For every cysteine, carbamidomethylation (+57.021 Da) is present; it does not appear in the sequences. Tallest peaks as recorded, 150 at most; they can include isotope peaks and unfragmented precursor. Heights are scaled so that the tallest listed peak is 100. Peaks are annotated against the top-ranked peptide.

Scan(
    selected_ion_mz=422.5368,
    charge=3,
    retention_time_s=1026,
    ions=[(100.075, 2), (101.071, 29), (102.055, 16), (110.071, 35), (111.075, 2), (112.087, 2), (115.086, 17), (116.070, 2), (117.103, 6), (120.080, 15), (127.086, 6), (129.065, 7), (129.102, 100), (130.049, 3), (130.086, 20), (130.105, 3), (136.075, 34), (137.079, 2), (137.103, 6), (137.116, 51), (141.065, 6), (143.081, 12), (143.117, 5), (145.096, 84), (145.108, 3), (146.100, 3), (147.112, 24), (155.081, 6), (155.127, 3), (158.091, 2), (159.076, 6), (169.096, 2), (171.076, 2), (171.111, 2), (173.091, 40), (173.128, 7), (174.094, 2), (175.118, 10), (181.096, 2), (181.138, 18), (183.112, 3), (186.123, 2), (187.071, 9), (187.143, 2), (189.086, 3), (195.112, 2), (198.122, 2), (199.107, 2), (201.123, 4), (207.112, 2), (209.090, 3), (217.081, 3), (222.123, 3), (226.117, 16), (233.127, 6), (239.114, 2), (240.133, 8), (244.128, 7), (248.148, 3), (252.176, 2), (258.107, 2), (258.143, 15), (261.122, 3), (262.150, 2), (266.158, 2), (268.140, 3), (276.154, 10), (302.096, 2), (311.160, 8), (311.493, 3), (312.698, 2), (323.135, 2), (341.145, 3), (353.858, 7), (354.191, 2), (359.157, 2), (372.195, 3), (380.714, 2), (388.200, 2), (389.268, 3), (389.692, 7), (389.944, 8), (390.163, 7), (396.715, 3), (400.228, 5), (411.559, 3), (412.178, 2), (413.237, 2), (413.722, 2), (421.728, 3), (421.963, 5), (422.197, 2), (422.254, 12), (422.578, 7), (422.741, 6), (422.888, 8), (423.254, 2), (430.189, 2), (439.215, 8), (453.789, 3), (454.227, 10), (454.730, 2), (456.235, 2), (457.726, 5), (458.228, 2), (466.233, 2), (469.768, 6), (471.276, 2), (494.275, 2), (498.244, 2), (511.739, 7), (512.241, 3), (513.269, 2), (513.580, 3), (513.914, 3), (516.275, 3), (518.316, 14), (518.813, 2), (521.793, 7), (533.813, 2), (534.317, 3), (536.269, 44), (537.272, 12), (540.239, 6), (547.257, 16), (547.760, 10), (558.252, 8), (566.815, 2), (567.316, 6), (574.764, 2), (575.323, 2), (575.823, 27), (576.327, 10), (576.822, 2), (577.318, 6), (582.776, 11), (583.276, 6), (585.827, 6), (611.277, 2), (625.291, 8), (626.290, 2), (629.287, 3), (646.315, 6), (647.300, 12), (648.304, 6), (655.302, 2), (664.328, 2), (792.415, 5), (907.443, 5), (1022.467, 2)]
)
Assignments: 147.112 (y1); 276.154 (y2); 439.215 (y3); 536.269 (y4); 664.328 (y5); 792.415 (y6); 396.715 (y6²⁺); 907.443 (y7); 454.227 (y7²⁺); 1022.467 (y8); 511.739 (y8²⁺); 547.257 (y9²⁺); 582.776 (y10²⁺); 173.091 (b2); 244.128 (b3); 359.157 (b4); 129.102 (y1-H2O); 130.086 (y1-NH3); 258.143 (y2-H2O); 646.315 (y5-H2O); 647.300 (y5-NH3); 388.200 (y6-NH3²⁺); 155.081 (b2-H2O); 226.117 (b3-H2O); 341.145 (b4-H2O); 145.096 (a2); 258.107 (AAD internal); 302.096 (ADD internal); 390.163 (PYE internal); 430.189 (ADDK internal); 101.071 (immonium Q); 102.055 (immonium E); 136.075 (immonium Y); 130.105 (y1-H2O iso1); 137.079 (immonium Y iso1); 146.100 (a2 iso1); 174.094 (b2 iso1); 454.730 (y7²⁺ iso1); 512.241 (y8²⁺ iso1); 537.272 (y4 iso1); 547.760 (y9²⁺ iso1); 583.276 (y10²⁺ iso1); 648.304 (y5-NH3 iso1)
Likeliest peptide: TAADDKQPYEK, very strong
Molecular formula: C54H84N14O21
Calculated mass: 1264.5935 Da
Error: -3.9 ppm
Explained intensity: 52%
Backbone bonds with an ion: 10 of 10
From protein: High mobility group protein B1 (HMGB1, P09429)
Position in protein: 136-146
Precursor neutral mass: 1264.589 Da

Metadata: The sample was prepared from Homo sapiens. Recorded for this sample: material: cell lysate; method: SILAC, Q Exactive; silac pair: MCF-10A vs MCF-7. Frag. method: HCD.